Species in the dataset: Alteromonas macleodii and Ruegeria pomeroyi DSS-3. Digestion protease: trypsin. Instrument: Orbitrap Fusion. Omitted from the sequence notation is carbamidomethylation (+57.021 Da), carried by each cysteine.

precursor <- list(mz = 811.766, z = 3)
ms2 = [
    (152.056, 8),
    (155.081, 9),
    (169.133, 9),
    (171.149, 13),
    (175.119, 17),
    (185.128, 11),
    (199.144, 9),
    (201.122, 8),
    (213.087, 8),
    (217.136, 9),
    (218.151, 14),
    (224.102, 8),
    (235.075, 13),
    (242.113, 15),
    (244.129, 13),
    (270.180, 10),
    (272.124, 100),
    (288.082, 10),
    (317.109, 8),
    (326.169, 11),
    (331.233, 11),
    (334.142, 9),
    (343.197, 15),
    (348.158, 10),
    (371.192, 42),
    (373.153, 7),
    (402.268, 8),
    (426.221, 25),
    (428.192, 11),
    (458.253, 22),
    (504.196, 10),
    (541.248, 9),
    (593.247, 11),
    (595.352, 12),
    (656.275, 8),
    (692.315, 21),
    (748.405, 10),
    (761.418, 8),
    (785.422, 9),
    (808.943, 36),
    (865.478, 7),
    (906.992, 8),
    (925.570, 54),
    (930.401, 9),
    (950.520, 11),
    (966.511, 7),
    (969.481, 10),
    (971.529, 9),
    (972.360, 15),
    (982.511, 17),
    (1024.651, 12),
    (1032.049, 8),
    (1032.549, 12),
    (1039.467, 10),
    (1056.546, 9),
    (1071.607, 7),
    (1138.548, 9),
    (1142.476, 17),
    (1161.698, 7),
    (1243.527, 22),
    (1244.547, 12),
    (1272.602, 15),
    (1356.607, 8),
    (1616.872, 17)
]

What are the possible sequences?
GDVVVSM[Oxidation]LPGDWHVPLAELAIAK
Probability correct: 0.99
Runners-up: none close

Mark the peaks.
155.081 (internal PG) | 171.149 (internal VV-CO) | 185.128 (internal LA) | 199.144 (internal VV) | 201.122 (y2-NH3) | 218.151 (y2) | 235.075 (internal SM[Oxidation]) | 244.129 (a3) | 272.124 (b3) | 331.233 (y3) | 334.142 (internal VSM[Oxidation]) | 343.197 (a4) | 348.158 (internal SM[Oxidation]L) | 371.192 (b4) | 402.268 (y4) | 593.247 (internal PGDWH) | 692.315 (internal PGDWHV) | 808.943 (y15^2) | 865.478 (y16^2) | 925.570 (y9) | 950.520 (y18-CH4SO^2) | 982.511 (y18^2) | 1024.651 (y10) | 1032.049 (y19^2) | 1032.549 (y19^2 M+1) | 1161.698 (y11) | 1272.602 (b12) | 1616.872 (y15)
Another precursor seems to contribute: DSGGVVGPHTFFALPGSMMITGLSNDDDHGGR [z=4] - 175.119 (y1) | 317.109 (b4) | 426.221 (y4) | 541.248 (y5) | 656.275 (y6) | 1142.476 (y11) | 1243.527 (y12) | 1356.607 (y13)